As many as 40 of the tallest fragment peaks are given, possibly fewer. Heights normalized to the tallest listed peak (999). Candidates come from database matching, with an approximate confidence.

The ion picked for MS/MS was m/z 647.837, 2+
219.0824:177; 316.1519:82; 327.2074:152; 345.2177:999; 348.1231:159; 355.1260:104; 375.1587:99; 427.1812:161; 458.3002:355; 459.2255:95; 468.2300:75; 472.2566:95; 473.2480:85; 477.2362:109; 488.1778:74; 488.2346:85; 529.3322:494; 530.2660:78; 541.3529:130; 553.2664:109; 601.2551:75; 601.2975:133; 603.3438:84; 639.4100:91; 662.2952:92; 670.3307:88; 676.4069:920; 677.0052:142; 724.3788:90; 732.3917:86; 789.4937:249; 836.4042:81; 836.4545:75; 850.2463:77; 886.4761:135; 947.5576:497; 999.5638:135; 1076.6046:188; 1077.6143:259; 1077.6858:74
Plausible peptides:
#1 SMEGTLFAIPTK | confident, 99%
Monoisotopic mass: 1293.6639 Da | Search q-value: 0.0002 | Precursor neutral mass: 1293.659 Da
Assignments: 345.2177 (y3), 458.3002 (y4), 529.3322 (y5), 676.4069 (y6), 789.4937 (y7), 947.5576 (y9), 1076.6046 (y10), 219.0824 (b2), 348.1231 (b3), 327.2074 (y3-H2O), 488.1778 (b5-H2O), 601.2551 (b6-H2O)

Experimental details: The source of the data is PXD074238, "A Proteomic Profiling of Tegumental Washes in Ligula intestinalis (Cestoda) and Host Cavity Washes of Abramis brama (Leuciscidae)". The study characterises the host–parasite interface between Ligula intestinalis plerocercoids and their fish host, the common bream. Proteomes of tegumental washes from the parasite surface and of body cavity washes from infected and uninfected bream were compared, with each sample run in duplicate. The proteins had been digested by trypsin. Acquisition instrument: timsTOF Pro.